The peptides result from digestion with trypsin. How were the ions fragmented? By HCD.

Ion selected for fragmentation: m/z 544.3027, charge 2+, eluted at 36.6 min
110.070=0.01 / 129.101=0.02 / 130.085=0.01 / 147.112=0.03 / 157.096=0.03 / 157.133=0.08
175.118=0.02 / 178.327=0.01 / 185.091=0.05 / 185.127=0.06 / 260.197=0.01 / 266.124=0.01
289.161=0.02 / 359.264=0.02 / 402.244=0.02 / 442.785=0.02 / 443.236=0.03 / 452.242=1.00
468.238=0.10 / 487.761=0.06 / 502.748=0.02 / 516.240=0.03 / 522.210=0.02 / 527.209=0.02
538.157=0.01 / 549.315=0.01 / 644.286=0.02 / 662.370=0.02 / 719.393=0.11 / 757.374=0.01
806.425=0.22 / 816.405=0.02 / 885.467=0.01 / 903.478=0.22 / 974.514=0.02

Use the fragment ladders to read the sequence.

Precursor m/z = 544.3027, charge = 2+, neutral mass = 1086.591 Da.

y ions read from the C-terminal end; the starting point is water plus a proton (19.018):
y1 147.112: +128.094 = K
y2 260.197: +113.085 = L/I
y3 359.264: +99.067 = V
y? 662.370: +303.106 = unidentified residues
y? 719.393: +57.023 = G
y? 806.425: +87.032 = S
y? 903.478: +97.053 = P
y? 974.514: +71.036 = A
Difference between MH+ and the last y ion: 113.08 = L/I

These steps get as far as LAPSG[303.106 Da]VLK, leaving the gaps open. L is written for L/I.

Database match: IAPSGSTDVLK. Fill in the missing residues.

303.106: STD, 303.107 by calculation
Calculated mass 1086.592 Da; observed 1086.591 Da.

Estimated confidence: 99%
Matched peaks: 147.112 (y1), 260.197 (y2), 359.264 (y3), 662.370 (y6), 719.393 (y7), 806.425 (y8), 903.478 (y9), 452.242 (y9²⁺), 974.514 (y10), 487.761 (y10²⁺), 185.127 (b2), 129.101 (y1-H2O), 130.085 (y1-NH3), 885.467 (y9-H2O), 443.236 (y9-H2O²⁺), 157.133 (a2), 157.096 (int PS-CO), 185.091 (int PS)